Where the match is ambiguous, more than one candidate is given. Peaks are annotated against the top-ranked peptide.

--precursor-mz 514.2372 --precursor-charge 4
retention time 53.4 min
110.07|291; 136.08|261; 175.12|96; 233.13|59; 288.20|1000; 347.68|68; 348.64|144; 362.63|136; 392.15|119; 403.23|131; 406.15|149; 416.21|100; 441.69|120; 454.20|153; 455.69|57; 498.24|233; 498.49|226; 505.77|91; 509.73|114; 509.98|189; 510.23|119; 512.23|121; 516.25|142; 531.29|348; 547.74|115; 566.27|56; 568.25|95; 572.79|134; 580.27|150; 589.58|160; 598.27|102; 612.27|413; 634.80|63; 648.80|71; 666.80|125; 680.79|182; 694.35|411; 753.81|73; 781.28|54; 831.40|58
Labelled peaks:
imm. H 110.07
imm. Y 136.08
y1 175.12
a2 233.13
y2 288.20
y5(2+) 347.68
y3 403.23
y6(2+) 416.21
prec-CH4SO(4+) 498.24
prec-CH4SO(4+) isotope 498.49
prec-H2O(4+) 509.73
prec-NH3(4+) 509.98
prec-NH3(4+) isotope 510.23
y8(2+) 516.25
y4 531.29
y9(2+) 572.79
b12(2+) 680.79
y5 694.35
b13-NH3(2+) 753.81
y6 831.40
ID: M[Oxidation]LQAPESVLAEHYQDLR plus a calcium ion in place of two protons (+37.947 Da), site not determined
Estimated probability: 0.90
Protein: Nucleoside diphosphate kinase, mitochondrial (NME4, O00746)
Position in protein: 73-89
Taxon: Homo sapiens
Precursor neutral mass: 2052.920 Da

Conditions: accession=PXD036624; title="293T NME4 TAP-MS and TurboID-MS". The biological source of the sample is Homo sapiens. Recorded for this sample: strain: HEK293T; material: cells; treatment: bait: NME4. Protease: trypsin. Run on Q Exactive HF, fragmented with HCD.